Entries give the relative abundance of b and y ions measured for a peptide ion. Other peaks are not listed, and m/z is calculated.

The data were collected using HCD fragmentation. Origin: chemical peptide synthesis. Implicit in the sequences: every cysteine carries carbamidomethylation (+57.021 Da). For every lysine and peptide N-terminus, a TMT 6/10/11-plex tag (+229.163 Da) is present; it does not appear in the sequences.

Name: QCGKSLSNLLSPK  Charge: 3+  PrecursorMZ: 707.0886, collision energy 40
1446.814; 5 b9,
1333.730; 8 b8,
1219.687; 4 b7,
1187.720; 6 y9,
1019.571; 5 b5,
987.604; 8 y7,
932.539; 6 b4,
881.518; 10 y12^2+,
823.969; 8 b11^2+,
801.503; 3 y11^2+,
786.529; 6 y5,
780.453; 14 b10^2+,
723.911; 32 b9^2+,
673.445; 21 y4,
667.369; 75 b8^2+,
610.347; 19 b7^2+,
594.363; 3 y9^2+,
566.831; 12 b6^2+,
560.361; 47 y3,
518.259; 6 b2,
510.289; 14 b5^2+,
473.328; 100 y2,
466.773; 6 b4^2+,
376.276; 98 y1,
358.229; 19 b1,
237.168; 2 y2^2+

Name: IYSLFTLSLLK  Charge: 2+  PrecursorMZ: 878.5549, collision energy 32
1413.855; 62 y10,
1380.834; 16 b10,
1267.750; 8 b9,
1250.792; 33 y9,
1163.760; 10 y8,
1154.666; 17 b8,
1067.634; 19 b7,
1050.676; 39 y7,
954.550; 32 b6,
903.608; 31 y6,
853.502; 31 b5,
802.560; 19 y5,
707.431; 6 y10^2+,
706.434; 36 b4,
689.476; 39 y4,
602.444; 16 y3,
593.350; 29 b3,
506.318; 24 b2,
489.360; 33 y2,
376.276; 65 y1,
343.254; 100 b1

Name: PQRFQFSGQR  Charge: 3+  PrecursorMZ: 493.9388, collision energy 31
1177.632; 4 b8,
758.451; 4 b4,
722.358; 22 y6,
653.349; 100 b9^2+,
594.299; 43 y5,
589.319; 51 b8^2+,
577.297; 4 y9^2+,
560.809; 36 b7^2+,
517.293; 19 b6^2+,
513.267; 5 y8^2+,
455.282; 20 b2,
447.231; 52 y4,
443.758; 18 b5^2+,
379.729; 8 b4^2+,
360.199; 19 y3,
327.223; 2 b1,
306.195; 30 b3^2+,
303.178; 4 y2,
297.653; 3 y5^2+,
224.119; 1 y4^2+,
175.119; 79 y1

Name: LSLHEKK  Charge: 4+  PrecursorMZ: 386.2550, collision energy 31
680.429; 2 b4,
556.863; 5 y5^2+,
543.370; 7 b3,
500.321; 29 y4^2+,
431.792; 100 y3^2+,
430.286; 21 b2,
405.240; 4 b5^2+,
389.581; 4 b6^3+,
376.276; 13 y1,
371.578; 1 y5^3+,
367.270; 36 y2^2+,
340.718; 4 b4^2+,
333.883; 29 y4^3+

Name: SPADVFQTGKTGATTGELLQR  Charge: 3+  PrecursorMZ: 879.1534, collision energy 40
1560.891; 9 y13,
1231.171; 4 b20^2+,
1160.129; 21 y20^2+,
1146.611; 30 y11,
1132.584; 5 b9,
1110.599; 6 b18^2+,
1076.084; 4 y18^2+,
1075.562; 6 b8,
1054.057; 16 b17^2+,
1045.564; 31 y10,
1018.570; 15 y17^2+,
989.536; 6 b16^2+,
988.542; 11 y9,
974.514; 14 b7,
969.036; 13 y16^2+,
917.505; 11 y8,
910.501; 4 b14^2+,
895.502; 14 y15^2+,
859.978; 9 b13^2+,
846.456; 25 b6,
831.473; 16 y14^2+,
824.459; 7 b12^2+,
816.457; 11 y7,
795.948; 5 b11^2+,
780.949; 12 y13^2+,
752.438; 4 y12^2+,
745.424; 12 b10^2+,
715.410; 13 y6,
699.387; 34 b5,
600.319; 100 b4,
529.346; 28 y4,
485.292; 8 b3,
416.262; 7 y3,
317.202; 68 b1,
303.178; 8 y2,
175.119; 49 y1

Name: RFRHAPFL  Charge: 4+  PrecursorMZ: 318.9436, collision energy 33
689.441; 7 b3,
533.340; 7 b2,
497.798; 5 b6^2+,
449.272; 29 b5^2+,
413.754; 63 b4^2+,
386.271; 5 b1,
381.224; 8 b7^3+,
345.224; 65 b3^2+,
332.201; 100 b6^3+,
299.850; 59 b5^3+,
276.171; 72 b4^3+,
267.173; 29 b2^2+,
132.102; 35 y1